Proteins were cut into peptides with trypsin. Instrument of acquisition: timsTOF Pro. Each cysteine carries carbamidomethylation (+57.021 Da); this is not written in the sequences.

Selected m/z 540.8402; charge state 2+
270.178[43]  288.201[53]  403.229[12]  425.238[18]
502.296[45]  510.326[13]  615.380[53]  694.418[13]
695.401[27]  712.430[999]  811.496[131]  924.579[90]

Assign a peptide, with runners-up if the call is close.
GVIVPIVDLR (0.99)

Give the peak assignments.
- 288.201: y_2
- 403.229: y_3
- 502.296: y_4
- 615.380: y_5
- 712.430: y_6
- 811.496: y_7
- 924.579: y_8
- 270.178: b_3
- 694.418: y_6-H2O
- 695.401: y_6-NH3
- 425.238: int(PIVD)

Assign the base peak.
mz=712.430; ion=y_6; description=the last 6 residues (PIVDLR), charge 1+

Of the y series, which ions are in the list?
y2, y3, y4, y5, y6, y7 and y8.